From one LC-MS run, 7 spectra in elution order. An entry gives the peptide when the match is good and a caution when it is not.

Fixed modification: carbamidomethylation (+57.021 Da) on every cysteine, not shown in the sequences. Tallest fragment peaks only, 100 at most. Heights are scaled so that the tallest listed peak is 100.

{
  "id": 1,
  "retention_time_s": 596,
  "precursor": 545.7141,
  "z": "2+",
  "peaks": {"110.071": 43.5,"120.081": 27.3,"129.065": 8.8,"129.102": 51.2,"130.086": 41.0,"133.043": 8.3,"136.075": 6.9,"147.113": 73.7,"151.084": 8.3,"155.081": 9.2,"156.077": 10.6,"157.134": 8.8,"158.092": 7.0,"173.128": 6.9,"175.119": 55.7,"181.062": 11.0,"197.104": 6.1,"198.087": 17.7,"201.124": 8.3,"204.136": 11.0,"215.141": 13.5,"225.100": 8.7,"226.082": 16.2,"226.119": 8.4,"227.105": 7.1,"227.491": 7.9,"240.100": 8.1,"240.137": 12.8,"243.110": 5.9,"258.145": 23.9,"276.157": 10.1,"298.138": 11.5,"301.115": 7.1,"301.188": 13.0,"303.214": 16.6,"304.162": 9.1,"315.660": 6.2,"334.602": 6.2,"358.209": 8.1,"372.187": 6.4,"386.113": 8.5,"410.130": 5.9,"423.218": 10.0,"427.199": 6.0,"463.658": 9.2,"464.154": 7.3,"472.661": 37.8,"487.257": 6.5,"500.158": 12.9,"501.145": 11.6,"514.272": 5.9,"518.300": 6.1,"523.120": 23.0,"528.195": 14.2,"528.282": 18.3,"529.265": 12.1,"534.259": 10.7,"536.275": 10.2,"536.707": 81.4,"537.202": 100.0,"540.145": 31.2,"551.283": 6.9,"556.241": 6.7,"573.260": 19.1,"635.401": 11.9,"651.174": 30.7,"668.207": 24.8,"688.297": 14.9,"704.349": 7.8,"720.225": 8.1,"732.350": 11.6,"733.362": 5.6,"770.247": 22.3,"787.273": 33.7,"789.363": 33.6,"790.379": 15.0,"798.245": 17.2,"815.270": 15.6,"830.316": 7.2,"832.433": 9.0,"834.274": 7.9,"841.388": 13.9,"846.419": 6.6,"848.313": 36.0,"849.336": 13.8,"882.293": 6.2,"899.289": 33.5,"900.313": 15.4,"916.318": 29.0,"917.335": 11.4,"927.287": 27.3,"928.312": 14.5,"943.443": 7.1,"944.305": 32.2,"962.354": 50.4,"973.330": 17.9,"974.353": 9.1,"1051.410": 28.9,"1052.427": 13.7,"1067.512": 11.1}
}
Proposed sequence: QNCDQFEK with a sodium ion in place of a proton (+21.982 Da); the site is not settled
Probability: 90%
Annotated peaks: precursor-17(2+) (537.202); precursor-18(2+) (536.707); y1 (147.113); y1-18 (129.102); y7 (962.354); y1-17 (130.086); y6 (848.313); b7 (944.305); b4 (540.145); b5-17 (651.174); a7 (916.318); b7-17 (927.287); Imm-F (120.081); b5 (668.207); y2-18 (258.145); b4-17 (523.120); b6-17 (798.245); b2-17 (226.082); b6 (815.270); y5 (688.297); y4-17 (534.259); y2 (276.157); y3 (423.218); b2-18 (225.100); b3-17 (386.113); Imm-C(cam) (133.043); y6-18 (830.316); y4 (551.283); b2 (243.110)

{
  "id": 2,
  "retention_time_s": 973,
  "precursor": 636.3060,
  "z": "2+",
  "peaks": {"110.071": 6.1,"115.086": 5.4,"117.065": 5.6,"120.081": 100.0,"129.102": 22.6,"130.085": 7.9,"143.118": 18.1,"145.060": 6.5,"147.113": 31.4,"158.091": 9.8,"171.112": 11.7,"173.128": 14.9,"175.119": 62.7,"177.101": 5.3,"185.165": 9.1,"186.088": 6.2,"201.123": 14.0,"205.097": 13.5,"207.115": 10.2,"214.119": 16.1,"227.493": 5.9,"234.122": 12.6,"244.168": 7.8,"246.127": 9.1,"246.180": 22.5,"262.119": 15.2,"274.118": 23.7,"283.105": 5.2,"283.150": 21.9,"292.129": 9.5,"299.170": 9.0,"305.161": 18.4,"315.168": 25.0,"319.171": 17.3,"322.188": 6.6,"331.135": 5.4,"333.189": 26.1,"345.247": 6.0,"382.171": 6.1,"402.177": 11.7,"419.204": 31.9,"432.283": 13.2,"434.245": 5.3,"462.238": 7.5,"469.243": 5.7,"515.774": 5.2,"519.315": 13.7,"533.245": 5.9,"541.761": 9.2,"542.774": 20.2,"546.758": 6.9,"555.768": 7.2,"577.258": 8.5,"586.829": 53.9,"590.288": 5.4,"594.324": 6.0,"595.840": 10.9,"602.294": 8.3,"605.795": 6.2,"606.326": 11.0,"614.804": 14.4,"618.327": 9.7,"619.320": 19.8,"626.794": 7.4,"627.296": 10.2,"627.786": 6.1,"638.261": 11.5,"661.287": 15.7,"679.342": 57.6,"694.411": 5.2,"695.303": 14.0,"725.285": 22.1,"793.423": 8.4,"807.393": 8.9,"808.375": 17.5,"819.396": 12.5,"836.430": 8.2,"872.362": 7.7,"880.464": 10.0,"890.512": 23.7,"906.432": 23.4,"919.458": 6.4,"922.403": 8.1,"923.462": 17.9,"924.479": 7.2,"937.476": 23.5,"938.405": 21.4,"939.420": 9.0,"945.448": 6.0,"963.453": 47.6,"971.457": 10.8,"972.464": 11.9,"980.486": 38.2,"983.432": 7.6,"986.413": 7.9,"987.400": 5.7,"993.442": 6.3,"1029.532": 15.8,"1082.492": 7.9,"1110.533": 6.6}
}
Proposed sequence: GSFGSR[+0.9840]CSSVVK
Probability: 90%
Calculated monoisotopic mass: 1270.5976 Da; Bond coverage: 10 of 11; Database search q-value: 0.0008
Annotated peaks: Imm-F (120.081); y6 (679.342); y9-17 (963.453); y9 (980.486); y1 (147.113); b3-18 (274.118); y8-17 (906.432); y1-18 (129.102); y2 (246.180); y8 (923.462); y5 (519.315); y4 (432.283); y7-17 (819.396); precursor-18(2+) (627.296); b3 (292.129); y7 (836.430); y1-17 (130.085); y8(2+) (462.238); y10-17(2+) (555.768); y10-17 (1110.533); b2 (145.060); precursor-17(2+) (627.786); y3 (345.247); a2 (117.065); b4-18 (331.135)

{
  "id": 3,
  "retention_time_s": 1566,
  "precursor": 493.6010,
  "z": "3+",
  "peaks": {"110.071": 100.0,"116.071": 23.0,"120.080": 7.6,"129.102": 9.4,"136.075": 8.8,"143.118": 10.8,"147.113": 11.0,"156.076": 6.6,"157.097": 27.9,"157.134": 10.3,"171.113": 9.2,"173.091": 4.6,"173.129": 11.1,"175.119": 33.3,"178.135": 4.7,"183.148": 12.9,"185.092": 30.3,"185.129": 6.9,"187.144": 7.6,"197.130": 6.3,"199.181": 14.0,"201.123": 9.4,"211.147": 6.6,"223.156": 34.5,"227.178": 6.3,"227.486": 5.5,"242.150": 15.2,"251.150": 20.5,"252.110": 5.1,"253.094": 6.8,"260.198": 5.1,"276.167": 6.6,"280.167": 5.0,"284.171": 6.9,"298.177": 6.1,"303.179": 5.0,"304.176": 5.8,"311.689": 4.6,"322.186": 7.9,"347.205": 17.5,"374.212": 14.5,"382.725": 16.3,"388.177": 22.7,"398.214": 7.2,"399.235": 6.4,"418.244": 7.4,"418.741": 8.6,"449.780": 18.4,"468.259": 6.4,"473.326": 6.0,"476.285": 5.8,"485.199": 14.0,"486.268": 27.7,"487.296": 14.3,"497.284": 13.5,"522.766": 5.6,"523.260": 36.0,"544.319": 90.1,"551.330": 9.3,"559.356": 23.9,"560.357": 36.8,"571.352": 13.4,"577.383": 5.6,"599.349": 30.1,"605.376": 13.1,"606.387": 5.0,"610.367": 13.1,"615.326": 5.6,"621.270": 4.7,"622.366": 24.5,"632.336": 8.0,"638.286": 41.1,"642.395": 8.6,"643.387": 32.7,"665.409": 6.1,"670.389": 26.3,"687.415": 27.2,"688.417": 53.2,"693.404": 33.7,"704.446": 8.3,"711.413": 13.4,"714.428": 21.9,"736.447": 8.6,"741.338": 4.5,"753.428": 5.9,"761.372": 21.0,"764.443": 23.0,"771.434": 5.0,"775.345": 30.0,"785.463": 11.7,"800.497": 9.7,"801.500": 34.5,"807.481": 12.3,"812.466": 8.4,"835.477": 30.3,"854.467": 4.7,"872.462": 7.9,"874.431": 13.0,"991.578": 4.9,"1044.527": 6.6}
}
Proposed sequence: HLAIGLVHN[+0.9840]GQYR
Probability: 99%
Calculated monoisotopic mass: 1477.7790 Da; Bond coverage: 8 of 12; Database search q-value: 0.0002
Annotated peaks: Imm-H (110.071); y5 (638.286); y4 (523.260); a2 (223.156); y1 (175.119); y6 (775.345); y6(2+) (388.177); b2 (251.150); internal-AIG (242.150); b6 (605.376); y7 (874.431); Imm-Y (136.075); b7 (704.446); b3 (322.186); y9 (1044.527); b3-18 (304.176); a6 (577.383); y9(2+) (522.766); y5-17 (621.270)

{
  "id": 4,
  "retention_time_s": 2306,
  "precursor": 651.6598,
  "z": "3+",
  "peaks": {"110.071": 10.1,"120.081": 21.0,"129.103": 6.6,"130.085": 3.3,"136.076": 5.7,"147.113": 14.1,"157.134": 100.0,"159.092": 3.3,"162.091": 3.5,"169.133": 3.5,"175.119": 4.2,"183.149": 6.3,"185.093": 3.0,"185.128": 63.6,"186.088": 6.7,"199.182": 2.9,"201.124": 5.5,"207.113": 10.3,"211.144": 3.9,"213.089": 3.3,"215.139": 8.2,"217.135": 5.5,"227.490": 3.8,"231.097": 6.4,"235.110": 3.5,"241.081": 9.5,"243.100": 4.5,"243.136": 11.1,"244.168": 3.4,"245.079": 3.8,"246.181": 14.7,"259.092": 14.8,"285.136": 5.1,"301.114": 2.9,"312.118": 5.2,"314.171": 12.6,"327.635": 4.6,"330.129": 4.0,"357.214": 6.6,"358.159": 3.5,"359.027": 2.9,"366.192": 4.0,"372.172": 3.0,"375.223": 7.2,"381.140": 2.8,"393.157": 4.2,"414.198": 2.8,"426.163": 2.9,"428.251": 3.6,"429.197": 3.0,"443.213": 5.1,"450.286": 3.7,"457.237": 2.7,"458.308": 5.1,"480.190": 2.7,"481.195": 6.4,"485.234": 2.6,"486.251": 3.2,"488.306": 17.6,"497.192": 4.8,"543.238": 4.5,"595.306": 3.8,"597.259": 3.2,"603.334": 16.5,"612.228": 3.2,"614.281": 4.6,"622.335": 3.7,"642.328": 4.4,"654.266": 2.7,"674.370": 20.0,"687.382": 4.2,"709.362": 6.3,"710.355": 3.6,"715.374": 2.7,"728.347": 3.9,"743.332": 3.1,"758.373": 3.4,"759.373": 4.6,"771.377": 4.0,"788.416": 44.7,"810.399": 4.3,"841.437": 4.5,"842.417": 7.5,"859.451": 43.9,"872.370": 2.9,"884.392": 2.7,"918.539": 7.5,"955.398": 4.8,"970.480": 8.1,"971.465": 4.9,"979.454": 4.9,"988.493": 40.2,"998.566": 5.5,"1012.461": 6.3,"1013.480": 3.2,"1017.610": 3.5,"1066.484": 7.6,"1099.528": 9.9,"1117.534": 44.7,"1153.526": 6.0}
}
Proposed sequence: PSSMNHMVAPITGGDIGIR
Probability: 60%
Annotated peaks: y8 (788.416); Imm-H (110.071); y10 (998.566); y4 (458.308); b9 (955.398); b6(2+) (327.635); y16(2+) (841.437); b7(2+) (393.157); y7 (687.382); y1 (175.119); b2 (185.093); b8 (884.392); b6 (654.266)

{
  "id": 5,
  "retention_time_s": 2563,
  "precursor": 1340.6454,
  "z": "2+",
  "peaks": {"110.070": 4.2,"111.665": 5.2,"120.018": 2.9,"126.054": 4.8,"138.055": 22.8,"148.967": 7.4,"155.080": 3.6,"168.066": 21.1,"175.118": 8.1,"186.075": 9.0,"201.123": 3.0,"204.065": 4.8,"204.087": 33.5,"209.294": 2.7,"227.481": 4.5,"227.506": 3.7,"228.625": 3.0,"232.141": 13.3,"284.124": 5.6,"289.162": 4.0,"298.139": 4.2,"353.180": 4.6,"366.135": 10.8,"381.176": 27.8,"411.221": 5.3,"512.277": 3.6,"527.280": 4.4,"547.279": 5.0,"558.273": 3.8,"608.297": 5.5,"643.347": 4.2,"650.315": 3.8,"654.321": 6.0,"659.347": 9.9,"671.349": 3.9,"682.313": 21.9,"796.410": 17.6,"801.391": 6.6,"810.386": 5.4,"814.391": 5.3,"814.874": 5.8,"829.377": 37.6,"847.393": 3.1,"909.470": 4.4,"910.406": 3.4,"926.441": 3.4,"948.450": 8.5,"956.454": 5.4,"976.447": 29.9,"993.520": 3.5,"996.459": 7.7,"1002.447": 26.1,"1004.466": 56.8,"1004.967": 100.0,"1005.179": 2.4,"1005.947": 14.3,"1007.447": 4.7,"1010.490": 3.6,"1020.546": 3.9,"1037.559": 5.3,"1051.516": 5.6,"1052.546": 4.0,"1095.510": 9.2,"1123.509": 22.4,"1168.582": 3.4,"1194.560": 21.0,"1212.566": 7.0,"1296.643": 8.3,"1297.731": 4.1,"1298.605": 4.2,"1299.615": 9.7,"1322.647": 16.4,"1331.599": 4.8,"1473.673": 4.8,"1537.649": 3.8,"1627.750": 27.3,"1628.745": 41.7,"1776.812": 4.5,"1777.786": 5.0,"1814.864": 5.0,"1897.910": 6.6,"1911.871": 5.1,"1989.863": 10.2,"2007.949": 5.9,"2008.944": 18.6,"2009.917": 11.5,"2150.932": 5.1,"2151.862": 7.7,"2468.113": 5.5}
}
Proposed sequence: LLDSLEPPGEPGPSSSIPENDTVDGR via the M+2 peak
Probability: 90%
Calculated monoisotopic mass: 2677.2719 Da; Bond coverage: 7 of 25; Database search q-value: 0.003
Annotated peaks: y20(2+) 13C (1004.967); y20(2+) (1004.466); y16 13C (1628.745); y16 (1627.750); y9 (1002.447); y20 13C (2008.944); y2 (232.141); y1 (175.118); y20 (2007.949); b10 (1051.516); b4-18 (411.221); y16(2+) (814.391); y5 (547.279); y14 (1473.673); b6 (671.349)

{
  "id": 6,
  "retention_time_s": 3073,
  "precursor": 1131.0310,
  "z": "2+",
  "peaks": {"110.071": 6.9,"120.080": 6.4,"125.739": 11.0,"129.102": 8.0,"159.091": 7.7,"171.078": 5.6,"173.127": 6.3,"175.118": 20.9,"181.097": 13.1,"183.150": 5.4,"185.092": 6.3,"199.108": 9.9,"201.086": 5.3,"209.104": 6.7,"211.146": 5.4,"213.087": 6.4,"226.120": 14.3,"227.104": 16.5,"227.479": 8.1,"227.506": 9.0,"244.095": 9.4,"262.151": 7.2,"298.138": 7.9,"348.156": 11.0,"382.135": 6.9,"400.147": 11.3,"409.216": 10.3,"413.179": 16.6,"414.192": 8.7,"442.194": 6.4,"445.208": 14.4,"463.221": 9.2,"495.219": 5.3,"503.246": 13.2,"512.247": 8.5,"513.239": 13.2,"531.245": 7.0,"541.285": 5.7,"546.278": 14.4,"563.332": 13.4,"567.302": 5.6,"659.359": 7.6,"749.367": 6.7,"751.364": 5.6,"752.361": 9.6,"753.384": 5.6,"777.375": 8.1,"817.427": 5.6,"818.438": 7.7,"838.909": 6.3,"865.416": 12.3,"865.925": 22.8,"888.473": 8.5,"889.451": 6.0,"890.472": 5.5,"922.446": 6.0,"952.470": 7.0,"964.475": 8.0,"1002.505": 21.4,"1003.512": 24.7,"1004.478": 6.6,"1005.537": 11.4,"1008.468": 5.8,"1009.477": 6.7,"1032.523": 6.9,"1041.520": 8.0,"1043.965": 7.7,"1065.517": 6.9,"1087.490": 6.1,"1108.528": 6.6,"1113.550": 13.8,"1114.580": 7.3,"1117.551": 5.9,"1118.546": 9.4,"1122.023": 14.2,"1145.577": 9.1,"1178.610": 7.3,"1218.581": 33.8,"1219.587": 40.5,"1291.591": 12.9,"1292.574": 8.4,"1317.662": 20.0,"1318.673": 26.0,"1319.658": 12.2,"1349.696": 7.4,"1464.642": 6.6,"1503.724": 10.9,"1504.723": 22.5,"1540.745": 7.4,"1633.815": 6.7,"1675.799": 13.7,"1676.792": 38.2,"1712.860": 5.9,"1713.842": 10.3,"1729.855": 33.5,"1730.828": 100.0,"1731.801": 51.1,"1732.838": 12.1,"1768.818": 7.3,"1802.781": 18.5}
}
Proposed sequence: ADGSSLPEWVTDNAGTLHFSR via the M+1 peak
Probability: 99%
Calculated monoisotopic mass: 2259.0556 Da; Bond coverage: 14 of 20; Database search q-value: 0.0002
Annotated peaks: y11 13C (1219.587); y11 (1218.581); y15 (1729.855); y12 13C (1318.673); y9 13C (1003.512); y15(2+) 13C (865.925); y13 13C (1504.723); y9 (1002.505); y1 (175.118); y12 (1317.662); internal-PEW (413.179); y4 (546.278); precursor-17(2+) (1122.023); a6 (503.246); b6-18 (513.239); y15(2+) (865.416); b5-18 (400.147); y13 (1503.724); y3 (409.216); y13(2+) (752.361); b3 (244.095); y10 13C (1118.546); y8 (888.473); internal-PEWV (512.247); Imm-W (159.091); y7 13C (818.438); y5 (659.359); y2 (262.151); b6 (531.245); Imm-H (110.071); Imm-F (120.080); y10 (1117.551); y7 (817.427)

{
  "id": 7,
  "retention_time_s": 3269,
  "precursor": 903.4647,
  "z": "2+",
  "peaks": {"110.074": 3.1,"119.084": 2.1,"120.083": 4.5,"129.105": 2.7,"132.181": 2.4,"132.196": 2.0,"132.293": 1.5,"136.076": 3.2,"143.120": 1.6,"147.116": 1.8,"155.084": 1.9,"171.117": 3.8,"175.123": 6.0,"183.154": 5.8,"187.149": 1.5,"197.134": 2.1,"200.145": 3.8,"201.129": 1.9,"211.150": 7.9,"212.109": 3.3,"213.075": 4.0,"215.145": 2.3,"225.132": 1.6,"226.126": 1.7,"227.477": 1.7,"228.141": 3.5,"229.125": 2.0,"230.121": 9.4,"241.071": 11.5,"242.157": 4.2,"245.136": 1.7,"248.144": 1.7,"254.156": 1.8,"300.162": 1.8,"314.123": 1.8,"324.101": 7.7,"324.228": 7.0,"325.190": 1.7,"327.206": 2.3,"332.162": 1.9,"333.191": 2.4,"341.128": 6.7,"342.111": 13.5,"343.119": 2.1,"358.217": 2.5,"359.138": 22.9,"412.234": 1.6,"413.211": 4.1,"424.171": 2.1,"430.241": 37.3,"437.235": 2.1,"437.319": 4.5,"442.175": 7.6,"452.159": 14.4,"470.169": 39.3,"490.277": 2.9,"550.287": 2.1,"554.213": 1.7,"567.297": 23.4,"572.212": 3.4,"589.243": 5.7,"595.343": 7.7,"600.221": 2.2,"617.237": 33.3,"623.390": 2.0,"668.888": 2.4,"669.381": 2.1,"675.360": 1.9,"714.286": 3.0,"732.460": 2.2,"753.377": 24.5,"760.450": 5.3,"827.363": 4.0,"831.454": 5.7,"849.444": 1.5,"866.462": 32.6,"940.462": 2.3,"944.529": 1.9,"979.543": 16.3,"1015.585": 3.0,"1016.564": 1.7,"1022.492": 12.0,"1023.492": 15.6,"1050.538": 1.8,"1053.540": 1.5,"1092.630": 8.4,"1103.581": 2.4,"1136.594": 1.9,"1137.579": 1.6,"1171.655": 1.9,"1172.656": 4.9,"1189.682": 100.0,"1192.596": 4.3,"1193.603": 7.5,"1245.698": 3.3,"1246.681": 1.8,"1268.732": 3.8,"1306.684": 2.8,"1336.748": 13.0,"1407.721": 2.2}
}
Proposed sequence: CPTQ[-17.0265]FPLILWHPSAR
Probability: 75%
Annotated peaks: y10 (1189.682); b4 (470.169); y4 (430.241); b5 (617.237); y7 (866.462); y6 (753.377); y5 (567.297); b3 (359.138); y8 (979.543); b4-18 (452.159); y11 (1336.748); y9 (1092.630); y10(2+) (595.343); a4 (442.175); internal-PLI (324.228); b3-18 (341.128); a5 (589.243); internal-PLILWH (760.450); y10-17 (1172.656); y4-17 (413.211); b6 (714.286); y8(2+) (490.277); y3 (333.191); b8 (940.462); internal-PLILW (623.390); y4-18 (412.234); b9 (1053.540); y7-17 (849.444)

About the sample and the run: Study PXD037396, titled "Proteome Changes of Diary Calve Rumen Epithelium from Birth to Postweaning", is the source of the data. Sampled organism(s): Bos taurus. Sample details: strain: Holstein; material: rumen epithelium. Proteins were proteolysed with trypsin. The measurements used Q Exactive HF as the mass spectrometer and HCD for fragmentation.